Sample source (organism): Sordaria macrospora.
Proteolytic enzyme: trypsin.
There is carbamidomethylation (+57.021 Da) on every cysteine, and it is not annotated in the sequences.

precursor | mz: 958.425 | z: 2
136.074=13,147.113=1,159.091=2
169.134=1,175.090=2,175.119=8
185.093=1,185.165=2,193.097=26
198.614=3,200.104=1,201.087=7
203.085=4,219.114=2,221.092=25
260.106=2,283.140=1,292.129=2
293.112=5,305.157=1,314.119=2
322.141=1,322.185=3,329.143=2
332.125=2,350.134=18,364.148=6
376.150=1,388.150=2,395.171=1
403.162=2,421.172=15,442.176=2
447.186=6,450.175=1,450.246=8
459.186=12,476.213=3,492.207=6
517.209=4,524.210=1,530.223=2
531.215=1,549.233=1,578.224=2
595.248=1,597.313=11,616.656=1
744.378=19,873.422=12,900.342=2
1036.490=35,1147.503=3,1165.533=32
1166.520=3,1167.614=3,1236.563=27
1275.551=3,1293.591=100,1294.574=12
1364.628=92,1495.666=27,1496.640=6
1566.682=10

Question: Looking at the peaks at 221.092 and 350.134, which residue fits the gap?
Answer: Measured gap 129.042 versus residue mass 129.043: a match to glutamate (E).

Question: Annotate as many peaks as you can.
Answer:
175.119	y1
322.185	y2
450.246	y3
597.313	y4
744.378	y5
873.422	y6
1036.490	y7
1165.533	y8
1236.563	y9
1293.591	y10
1364.628	y11
1495.666	y12
221.092	b2
350.134	b3
421.172	b4
305.157	y2-NH3
332.125	b3-H2O
403.162	b4-H2O
193.097	a2
322.141	a3
175.090	internal AM-CO
200.104	internal AGA
201.087	internal EA
203.085	internal AM
260.106	internal MAG
293.112	internal YE
329.143	internal AGAE
364.148	internal YEA
136.074	imm(Y)

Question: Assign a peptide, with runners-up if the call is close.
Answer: GYEAMAGAEYEFFQFR (99%)

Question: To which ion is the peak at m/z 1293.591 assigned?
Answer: m/z 1293.591 = y10; the last 10 residues (GAEYEFFQFR), charge 1+.

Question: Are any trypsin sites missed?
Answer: No site was missed.